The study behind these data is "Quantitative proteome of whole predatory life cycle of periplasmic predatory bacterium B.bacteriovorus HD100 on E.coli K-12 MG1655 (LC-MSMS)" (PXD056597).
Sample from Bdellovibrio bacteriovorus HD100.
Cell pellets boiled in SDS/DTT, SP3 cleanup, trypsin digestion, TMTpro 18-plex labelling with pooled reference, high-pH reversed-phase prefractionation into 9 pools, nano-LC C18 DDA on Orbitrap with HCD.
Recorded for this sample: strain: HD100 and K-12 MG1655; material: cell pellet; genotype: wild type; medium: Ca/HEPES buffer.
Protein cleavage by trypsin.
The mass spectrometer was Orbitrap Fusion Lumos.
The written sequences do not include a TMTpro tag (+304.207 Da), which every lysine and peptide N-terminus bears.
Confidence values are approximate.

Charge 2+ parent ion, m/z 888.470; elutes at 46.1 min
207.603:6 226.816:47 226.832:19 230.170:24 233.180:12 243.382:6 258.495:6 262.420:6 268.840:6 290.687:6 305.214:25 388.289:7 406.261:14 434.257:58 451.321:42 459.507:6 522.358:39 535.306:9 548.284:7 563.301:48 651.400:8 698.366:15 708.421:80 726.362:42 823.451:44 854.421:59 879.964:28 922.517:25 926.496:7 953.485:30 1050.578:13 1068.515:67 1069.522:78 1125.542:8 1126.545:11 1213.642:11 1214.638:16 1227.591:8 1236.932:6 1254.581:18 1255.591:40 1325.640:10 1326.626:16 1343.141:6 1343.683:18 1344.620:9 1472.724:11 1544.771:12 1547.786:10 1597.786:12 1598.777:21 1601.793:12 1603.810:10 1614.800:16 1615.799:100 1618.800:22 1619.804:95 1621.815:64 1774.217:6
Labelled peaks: 451.321: y1+ | 522.358: y2+ | 651.400: y3+ | 708.421: y4+ | 823.451: y5+ | 922.517: y6+ | 1050.578: y7+ | 1213.642: y8+ | 434.257: b1+ | 563.301: b2+ | 726.362: b3+ | 854.421: b4+ | 953.485: b5+ | 1068.515: b6+ | 1125.542: b7+ | 1254.581: b8+ | 406.261: a1+ | 535.306: a2+ | 698.366: a3+ | 879.964: p-NH3++ | 305.214: tag ion | 1069.522: b6+ isotope | 1126.545: b7+ isotope
Leading candidate: EEYQVDGEAK
Confidence: 99%
Theoretical neutral mass: 1774.9234 Da
Share of listed intensity explained: 53%
Bond coverage: 9 of 9
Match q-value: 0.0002
Protein's organism: Bdellovibrio bacteriovorus